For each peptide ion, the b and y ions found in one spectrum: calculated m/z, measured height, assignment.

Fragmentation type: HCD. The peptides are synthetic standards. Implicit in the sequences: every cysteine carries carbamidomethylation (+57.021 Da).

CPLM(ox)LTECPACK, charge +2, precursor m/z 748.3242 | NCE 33
147.113 (999) y1, 258.091 (111) b2
1189.505 (234) b10

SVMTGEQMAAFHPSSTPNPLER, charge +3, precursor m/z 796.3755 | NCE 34
175.119 (151) y1, 187.108 (298) b2
304.162 (10) y2, 318.148 (47) b3
419.196 (20) b4, 514.298 (57) y4
549.283 (43) y10++, 617.812 (57) y11++
691.347 (30) y12++, 725.394 (129) y6
726.865 (32) y13++, 762.384 (65) y14++
826.442 (33) y7, 827.904 (87) y15++
891.933 (41) y16++, 913.474 (45) y8
956.455 (32) y17++, 984.965 (184) y18++
1000.506 (99) y9, 1035.489 (153) y19++
1097.559 (999) y10, 1101.009 (84) y20++
1234.617 (220) y11, 1381.686 (109) y12
1452.723 (81) y13, 1523.760 (50) y14
1654.801 (16) y15

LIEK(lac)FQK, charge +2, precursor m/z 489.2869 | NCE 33
147.113 (196) y1, 227.175 (153) b2
275.171 (147) y2, 356.218 (23) b3
422.240 (309) y3, 556.334 (21) b4
622.356 (221) y4, 751.398 (999) y5
864.483 (304) y6

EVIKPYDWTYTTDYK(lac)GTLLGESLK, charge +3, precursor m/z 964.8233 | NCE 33
147.113 (250) y1, 229.118 (287) b2
260.197 (119) y2, 342.202 (75) b3
347.229 (214) y3, 476.271 (97) y4
516.263 (39) b8++, 533.293 (409) y5
566.787 (59) b9++, 646.377 (289) y6
730.413 (50) b6, 759.461 (183) y7
845.440 (73) b7, 860.509 (135) y8
917.530 (999) y9, 1031.520 (130) b8
1117.646 (345) y10, 1132.567 (186) b9
1280.710 (235) y11, 1295.631 (97) b10
1395.737 (235) y12, 1496.784 (184) y13
1597.832 (87) y14, 1612.753 (86) b13
1775.816 (78) b14

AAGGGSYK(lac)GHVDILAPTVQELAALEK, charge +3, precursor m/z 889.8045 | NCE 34
143.081 (250) b2, 147.113 (94) y1
200.103 (84) b3, 257.124 (71) b4
276.155 (136) y2, 314.146 (48) b5
389.239 (129) y3, 401.178 (32) b6
460.277 (209) y4, 531.314 (220) y5
586.770 (145) b12++, 599.838 (349) y11++
635.356 (72) y12++, 643.312 (72) b13++
644.398 (247) y6, 699.854 (31) b14++
764.357 (35) b8, 773.440 (222) y7
901.499 (350) y8, 958.438 (97) b10
1000.567 (253) y9, 1052.586 (60) y19++
1057.506 (88) b11, 1101.615 (190) y10
1172.533 (339) b12, 1177.634 (40) y21++
1198.668 (999) y11, 1263.166 (37) y24++
1269.705 (196) y12, 1285.617 (250) b13
1382.789 (84) y13, 1398.701 (274) b14
1469.738 (261) b15, 1610.900 (48) y15

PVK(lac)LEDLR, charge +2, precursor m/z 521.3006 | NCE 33
175.119 (443) y1, 197.128 (184) b2
288.203 (999) y2, 397.245 (337) b3
403.230 (57) y3, 423.240 (33) y6++
472.774 (30) y7++, 510.329 (54) b4
532.273 (287) y4, 639.371 (22) b5
645.357 (458) y5, 754.398 (106) b6
845.473 (969) y6, 944.541 (379) y7

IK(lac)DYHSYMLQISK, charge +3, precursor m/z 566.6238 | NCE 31
147.113 (999) y1, 234.145 (710) y2
314.207 (171) b2, 347.229 (201) y3
360.210 (73) y6++, 365.182 (248) b5++
429.234 (173) b3, 475.287 (35) y4
490.230 (63) b7++, 553.787 (73) y9++
555.750 (83) b8++, 588.372 (112) y5
592.298 (221) b4, 612.292 (82) b9++
635.318 (82) y10++, 676.321 (82) b10++
692.832 (179) y11++, 719.412 (205) y6
792.890 (357) y12++, 882.475 (104) y7
969.507 (101) y8, 979.452 (16) b7
1106.566 (11) y9, 1110.492 (127) b8
1223.577 (60) b9, 1351.635 (63) b10

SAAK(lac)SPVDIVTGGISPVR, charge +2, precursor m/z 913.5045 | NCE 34
159.076 (128) b2, 175.119 (140) y1
230.114 (115) b3, 371.240 (62) y3
430.230 (134) b4, 458.272 (98) y4
517.262 (64) b5, 571.356 (12) y5
628.378 (36) y6, 685.399 (149) y7
786.447 (250) y8, 885.515 (263) y9
998.599 (211) y10, 1113.626 (258) y11
1212.695 (68) y12, 1309.747 (999) y13
1396.779 (528) y14

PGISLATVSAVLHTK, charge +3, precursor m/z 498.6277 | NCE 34
147.113 (156) y1, 155.081 (186) b2
248.160 (109) y2, 268.166 (165) b3
355.198 (181) b4, 378.224 (67) y7++
385.219 (279) y3, 468.282 (184) b5
498.303 (999) y4, 539.319 (124) b6
597.372 (206) y5, 640.366 (92) b7
668.409 (132) y6, 755.441 (538) y7
854.509 (92) y8

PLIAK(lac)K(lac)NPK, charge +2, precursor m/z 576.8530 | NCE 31
147.113 (999) y1, 211.144 (525) b2
244.166 (189) y2, 324.228 (96) b3
358.208 (59) y3, 395.265 (29) b4
415.243 (20) y6++, 455.274 (29) b7++
471.785 (14) y7++, 558.325 (61) y4
758.441 (79) y5, 795.497 (28) b6
829.478 (288) y6, 942.562 (294) y7
1006.593 (8) b8, 1055.646 (58) y8

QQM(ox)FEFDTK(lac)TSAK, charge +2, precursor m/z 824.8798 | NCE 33
147.113 (365) y1, 218.150 (317) y2
257.124 (322) b2, 305.182 (547) y3
404.160 (94) b3, 406.230 (822) y4
606.346 (238) y5, 707.393 (708) y6
822.420 (676) y7, 969.489 (999) y8
1043.414 (101) b8, 1098.531 (749) y9
1245.600 (574) y10, 1392.635 (182) y11

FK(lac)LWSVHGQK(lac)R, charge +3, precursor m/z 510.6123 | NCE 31
175.119 (999) y1, 348.192 (373) b2
349.191 (249) y5++, 375.235 (299) y2
398.725 (52) y6++, 442.241 (115) y7++
461.276 (279) b3, 535.281 (114) y8++
560.315 (330) y4, 578.301 (23) b9++
591.823 (262) y9++, 647.355 (8) b4
691.881 (125) y10++, 697.374 (242) y5
734.387 (5) b5, 796.442 (53) y6
883.474 (208) y7, 1069.554 (47) y8

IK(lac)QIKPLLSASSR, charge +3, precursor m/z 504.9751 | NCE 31
175.095 (31) y3++, 175.119 (999) y1
262.151 (68) y2, 310.672 (22) y6++
314.207 (371) b2, 342.226 (14) b5++
349.183 (275) y3, 390.753 (57) b6++
415.740 (70) y8++, 442.266 (312) b3
479.788 (66) y9++, 503.837 (19) b8++
507.252 (586) y5, 547.353 (54) b9++
555.350 (61) b4, 600.359 (201) y11++
620.336 (406) y6, 700.417 (174) y12++
733.420 (247) y7, 830.473 (454) y8
893.582 (43) b7, 958.568 (45) y9
1006.666 (7) b8

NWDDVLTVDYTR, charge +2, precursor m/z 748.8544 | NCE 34
175.119 (179) y1, 276.167 (59) y2
301.130 (287) b2, 416.156 (81) b3
439.230 (451) y3, 531.183 (185) b4
554.257 (206) y4, 598.793 (9) y10++
630.252 (17) b5, 653.325 (212) y5
743.336 (12) b6, 754.373 (694) y6
867.457 (941) y7, 966.525 (402) y8
1081.552 (450) y9, 1196.579 (999) y10
1322.590 (14) b11, 1382.659 (11) y11